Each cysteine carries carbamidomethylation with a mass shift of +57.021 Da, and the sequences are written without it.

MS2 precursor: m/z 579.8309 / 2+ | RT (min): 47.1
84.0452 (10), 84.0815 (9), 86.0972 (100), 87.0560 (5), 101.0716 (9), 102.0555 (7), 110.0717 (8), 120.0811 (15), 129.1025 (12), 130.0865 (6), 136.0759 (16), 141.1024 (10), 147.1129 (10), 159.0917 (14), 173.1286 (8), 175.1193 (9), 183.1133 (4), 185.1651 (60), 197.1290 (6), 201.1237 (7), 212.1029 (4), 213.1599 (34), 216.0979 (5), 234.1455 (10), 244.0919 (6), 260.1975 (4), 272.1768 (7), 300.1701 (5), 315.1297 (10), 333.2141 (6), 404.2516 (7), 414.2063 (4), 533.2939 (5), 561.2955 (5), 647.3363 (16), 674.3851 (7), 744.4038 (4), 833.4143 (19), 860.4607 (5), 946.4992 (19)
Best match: LVLWNEAVSK
Est. probability: 99%
Formula: C54H87N13O15
Theoretical neutral mass: 1157.6445 Da
Cleavages seen: 8 of 9
Residues the ladder does not order: L1-V2
Peaks accounted for: imm. L/I (86.0972); a2 (185.1651); b2 (213.1599); y8 (946.4992); y7 (833.4143); y6 (647.3363); imm. W (159.0917); y1-H2O (129.1025); int(NEA) (315.1297); imm. E-H2O (84.0452); y1 (147.1129); y2 (234.1455); imm. K-NH3 (84.0815); int(LW-CO) (272.1768); imm. E (102.0555); y4 (404.2516); y1-NH3 (130.0865); int(NE) (244.0919); y3 (333.2141); int(LW) (300.1701); y5 (533.2939); int(NE-CO) (216.0979); imm. N (87.0560)

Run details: The runs appear to be proteomic (1 µg total) injections of what may be sand samples, possibly extracted with acetic acid. They fall into two groups (e1 and e2) with three runs each. The digesting enzyme was trypsin. Fragment ions were generated by HCD.